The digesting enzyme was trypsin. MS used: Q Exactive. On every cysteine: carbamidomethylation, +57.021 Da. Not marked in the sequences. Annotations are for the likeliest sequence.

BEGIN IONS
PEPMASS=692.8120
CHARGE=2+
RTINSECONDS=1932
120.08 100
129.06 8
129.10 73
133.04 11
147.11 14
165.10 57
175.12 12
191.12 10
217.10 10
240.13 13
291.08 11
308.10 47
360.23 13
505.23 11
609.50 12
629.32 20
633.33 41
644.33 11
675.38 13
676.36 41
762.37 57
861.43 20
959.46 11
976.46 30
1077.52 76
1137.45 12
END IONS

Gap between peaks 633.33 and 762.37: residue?
The observed gap, 129.04, agrees with the residue mass of glutamate (E), 129.04.

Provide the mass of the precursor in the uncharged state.
Computed: 1383.609 Da. Method: (m/z − 1.00728) × 2.

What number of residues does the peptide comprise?
Residue count: 12.

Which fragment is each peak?
y_1 147.11, y_3 360.23, y_6 633.33, y_7 762.37, y_8 861.43, y_9 976.46, y_10 1077.52, b_2 308.10, y_1-H2O 129.10, imm. F 120.08, imm. C(cam) 133.04

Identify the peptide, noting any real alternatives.
1. FCTDVESGEGRK	near certain

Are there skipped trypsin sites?
Number missed: 1, directly after R11.

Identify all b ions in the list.
b2.

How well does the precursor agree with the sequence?
By calculation the m/z is 692.8117, which means an error of +0.4 ppm.

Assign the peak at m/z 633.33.
What appears at m/z 633.33 is y_6, namely the last 6 residues (SGEGRK), charge 1+.